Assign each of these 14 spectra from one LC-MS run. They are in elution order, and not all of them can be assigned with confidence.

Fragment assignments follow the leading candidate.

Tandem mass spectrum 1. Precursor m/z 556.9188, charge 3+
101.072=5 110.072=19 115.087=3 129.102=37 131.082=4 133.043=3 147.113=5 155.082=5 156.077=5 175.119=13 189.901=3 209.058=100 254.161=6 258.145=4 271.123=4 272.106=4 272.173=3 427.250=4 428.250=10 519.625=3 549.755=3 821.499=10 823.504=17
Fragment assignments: -
Candidate peptides: unknown

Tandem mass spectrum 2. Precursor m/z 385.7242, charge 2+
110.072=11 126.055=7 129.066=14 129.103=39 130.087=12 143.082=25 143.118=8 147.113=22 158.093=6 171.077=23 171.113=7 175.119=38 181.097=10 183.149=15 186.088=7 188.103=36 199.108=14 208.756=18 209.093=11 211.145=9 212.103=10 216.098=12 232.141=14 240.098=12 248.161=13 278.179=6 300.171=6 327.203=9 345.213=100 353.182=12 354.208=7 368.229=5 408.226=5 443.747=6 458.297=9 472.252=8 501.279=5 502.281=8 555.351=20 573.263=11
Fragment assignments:
129.10	y1-H2O
130.09	y1-NH3
147.11	y1
171.11	int. TP-CO
181.10	int. TP-H2O
183.15	int. PI-CO
188.10	a2
199.11	int. TP
211.15	int. PI
216.10	b2
248.16	y2
278.18	y5²⁺
327.20	y3-H2O
345.21	y3
408.23	b4-H2O
458.30	y4
555.35	y5
Candidate peptides:
* NTPIPTK: probable, 90%

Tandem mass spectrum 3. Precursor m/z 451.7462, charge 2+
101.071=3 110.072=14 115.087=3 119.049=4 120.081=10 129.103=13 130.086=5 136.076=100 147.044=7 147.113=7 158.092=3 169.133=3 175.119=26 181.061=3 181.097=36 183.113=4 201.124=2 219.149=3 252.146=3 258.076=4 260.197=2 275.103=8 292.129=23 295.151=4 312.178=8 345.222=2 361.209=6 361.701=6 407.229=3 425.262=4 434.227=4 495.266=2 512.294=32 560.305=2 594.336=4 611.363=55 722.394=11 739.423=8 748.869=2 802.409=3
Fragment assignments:
101.07	Imm-Q
110.07	Imm-H
136.08	Imm-Y
158.09	y1-NH3
175.12	y1
183.11	int. SI-H2O
201.12	int. SI
275.10	b2-NH3
292.13	b2
295.15	y2-NH3
312.18	y2
361.21	y6-H2O²⁺
361.70	y6-NH3²⁺
425.26	y3
495.27	y4-NH3
512.29	y4
594.34	y5-NH3
611.36	y5
722.39	y6-NH3
739.42	y6
Candidate peptides:
* YQVSIHR: confident, 99%

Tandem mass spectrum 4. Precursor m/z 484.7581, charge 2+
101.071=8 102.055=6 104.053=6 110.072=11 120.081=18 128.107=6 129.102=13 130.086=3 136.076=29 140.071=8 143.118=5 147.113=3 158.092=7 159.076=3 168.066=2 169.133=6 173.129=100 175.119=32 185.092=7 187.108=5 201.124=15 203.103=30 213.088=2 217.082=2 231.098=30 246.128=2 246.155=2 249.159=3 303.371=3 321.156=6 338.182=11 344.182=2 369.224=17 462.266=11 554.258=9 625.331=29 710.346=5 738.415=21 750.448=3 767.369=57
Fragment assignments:
102.06	Imm-E
136.08	Imm-Y
158.09	y1-NH3
175.12	y1
203.10	a2
213.09	b2-H2O
231.10	b2
344.18	b3
462.27	y4
625.33	y5
738.42	y6
Candidate peptides:
* TEIYSTVR: likely, 80%

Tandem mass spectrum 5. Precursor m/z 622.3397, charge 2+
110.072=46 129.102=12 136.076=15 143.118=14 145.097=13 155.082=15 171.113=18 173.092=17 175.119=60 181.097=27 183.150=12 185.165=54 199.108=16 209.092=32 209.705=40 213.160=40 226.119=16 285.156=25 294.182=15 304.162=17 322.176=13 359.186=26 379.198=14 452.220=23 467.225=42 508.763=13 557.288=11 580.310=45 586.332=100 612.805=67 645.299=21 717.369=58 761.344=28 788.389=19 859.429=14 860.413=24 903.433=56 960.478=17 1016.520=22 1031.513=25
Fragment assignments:
175.12	y1
185.17	a2
213.16	b2
285.16	y6-NH3²⁺
586.33	y6
788.39	y8
859.43	y9
960.48	y10
1031.51	y11
Candidate peptides:
* VLATASDPSLGGR: probable, 85%
Likely co-fragmented peptide: EPIGEHLYER (2+, m/z 621.81): y2 304.16, y3 467.23, y4 580.31, y5 717.37, y7 903.43, y8 1016.52

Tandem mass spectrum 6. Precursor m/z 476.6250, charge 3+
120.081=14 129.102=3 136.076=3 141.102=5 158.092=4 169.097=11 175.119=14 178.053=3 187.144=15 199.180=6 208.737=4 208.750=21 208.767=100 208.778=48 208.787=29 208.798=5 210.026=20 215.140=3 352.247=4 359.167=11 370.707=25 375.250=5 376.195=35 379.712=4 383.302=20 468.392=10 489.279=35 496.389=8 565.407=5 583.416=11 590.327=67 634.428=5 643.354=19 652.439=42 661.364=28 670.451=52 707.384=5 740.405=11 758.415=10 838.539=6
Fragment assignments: -
Candidate peptides: no peptide assigned

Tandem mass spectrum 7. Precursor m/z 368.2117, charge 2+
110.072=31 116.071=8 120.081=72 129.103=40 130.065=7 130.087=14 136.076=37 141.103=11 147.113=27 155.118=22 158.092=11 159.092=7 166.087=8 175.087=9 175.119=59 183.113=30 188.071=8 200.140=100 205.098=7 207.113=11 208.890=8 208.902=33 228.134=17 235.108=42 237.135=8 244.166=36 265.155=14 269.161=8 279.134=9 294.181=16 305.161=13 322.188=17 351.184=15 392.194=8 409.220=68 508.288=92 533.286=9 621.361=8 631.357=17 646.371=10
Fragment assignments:
120.08	Imm-F
158.09	y1-NH3
175.12	y1
200.14	a3
207.11	int. SF-CO
228.13	b3
235.11	int. SF
305.16	y2-NH3
322.19	y2
392.19	y3-NH3
409.22	y3
508.29	y4
Candidate peptides:
* IGGVSFR: unlikely, 25%
* LGGVSFR: unlikely, 25%
The sequence fits with Ile and with Leu.

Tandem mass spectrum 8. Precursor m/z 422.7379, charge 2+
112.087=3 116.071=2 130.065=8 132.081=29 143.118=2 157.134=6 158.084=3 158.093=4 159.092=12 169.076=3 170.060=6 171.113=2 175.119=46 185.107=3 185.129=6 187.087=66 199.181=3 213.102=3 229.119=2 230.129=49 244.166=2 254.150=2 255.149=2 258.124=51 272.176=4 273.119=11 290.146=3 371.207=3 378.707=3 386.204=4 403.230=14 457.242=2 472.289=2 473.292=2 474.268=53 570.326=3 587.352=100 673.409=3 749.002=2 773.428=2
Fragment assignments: -
Candidate peptides: no reliable match

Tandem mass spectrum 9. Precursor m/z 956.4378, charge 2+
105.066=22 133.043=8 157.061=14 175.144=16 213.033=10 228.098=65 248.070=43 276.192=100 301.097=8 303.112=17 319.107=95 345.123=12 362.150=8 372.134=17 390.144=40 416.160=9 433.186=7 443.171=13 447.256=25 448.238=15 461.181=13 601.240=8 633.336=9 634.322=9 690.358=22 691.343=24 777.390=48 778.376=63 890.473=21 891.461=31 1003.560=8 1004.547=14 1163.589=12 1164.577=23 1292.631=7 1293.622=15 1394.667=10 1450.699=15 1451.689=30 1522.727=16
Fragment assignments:
133.04	a1
248.07	b2
301.10	b3-H2O
319.11	b3
362.15	a4
372.13	b4-H2O
390.14	b4
1522.73	y13
Candidate peptides:
* C[Carbamidomethyl]SAALSGIFAHNETYDR: possible, 45%

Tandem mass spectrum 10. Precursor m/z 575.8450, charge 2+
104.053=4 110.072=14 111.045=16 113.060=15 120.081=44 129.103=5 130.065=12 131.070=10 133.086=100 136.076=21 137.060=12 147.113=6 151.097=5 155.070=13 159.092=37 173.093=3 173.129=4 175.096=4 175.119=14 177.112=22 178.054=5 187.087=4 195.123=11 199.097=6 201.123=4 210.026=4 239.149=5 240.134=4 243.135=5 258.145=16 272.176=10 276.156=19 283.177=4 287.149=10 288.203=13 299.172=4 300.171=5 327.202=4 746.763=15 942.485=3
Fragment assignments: -
Candidate peptides: no peptide assigned

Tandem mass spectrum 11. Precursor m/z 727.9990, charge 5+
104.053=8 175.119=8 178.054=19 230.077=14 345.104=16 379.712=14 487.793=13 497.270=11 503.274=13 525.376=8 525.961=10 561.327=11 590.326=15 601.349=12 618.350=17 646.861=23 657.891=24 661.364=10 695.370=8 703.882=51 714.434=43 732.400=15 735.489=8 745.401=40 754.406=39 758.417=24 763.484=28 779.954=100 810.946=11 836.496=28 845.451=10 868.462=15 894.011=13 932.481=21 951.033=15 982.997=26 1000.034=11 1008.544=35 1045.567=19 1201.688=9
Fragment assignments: -
Candidate peptides: no reliable match

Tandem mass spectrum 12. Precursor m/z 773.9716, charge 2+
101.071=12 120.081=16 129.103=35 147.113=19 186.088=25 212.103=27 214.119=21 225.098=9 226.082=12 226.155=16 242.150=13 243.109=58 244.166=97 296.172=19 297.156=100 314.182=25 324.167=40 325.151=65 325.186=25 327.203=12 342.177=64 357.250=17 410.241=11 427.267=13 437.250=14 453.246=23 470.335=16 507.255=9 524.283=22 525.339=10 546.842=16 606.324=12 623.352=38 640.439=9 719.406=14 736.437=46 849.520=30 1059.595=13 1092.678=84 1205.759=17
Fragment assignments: -
Candidate peptides: no confident match

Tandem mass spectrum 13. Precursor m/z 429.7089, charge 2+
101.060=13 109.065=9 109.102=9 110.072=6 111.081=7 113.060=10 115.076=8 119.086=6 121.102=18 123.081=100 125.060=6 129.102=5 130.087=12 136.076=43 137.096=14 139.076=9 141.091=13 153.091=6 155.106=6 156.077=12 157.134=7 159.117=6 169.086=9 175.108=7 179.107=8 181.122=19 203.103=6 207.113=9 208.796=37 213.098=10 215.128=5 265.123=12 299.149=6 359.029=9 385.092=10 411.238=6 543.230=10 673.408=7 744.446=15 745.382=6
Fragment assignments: -
Candidate peptides: no peptide assigned

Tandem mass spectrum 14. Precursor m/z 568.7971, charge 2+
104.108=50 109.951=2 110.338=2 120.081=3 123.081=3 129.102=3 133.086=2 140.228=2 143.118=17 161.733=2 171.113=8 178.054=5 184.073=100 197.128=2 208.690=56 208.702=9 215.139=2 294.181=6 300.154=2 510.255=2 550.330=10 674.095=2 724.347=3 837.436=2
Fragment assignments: -
Candidate peptides: not identified

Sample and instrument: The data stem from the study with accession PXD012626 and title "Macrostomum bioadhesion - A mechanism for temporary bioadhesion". The biological material was derived from Macrostomum lignano. The sample: strain: DV1; material: tail tissue; extract: deglycosylated. Protease: trypsin. Instrument: Q Exactive, HCD.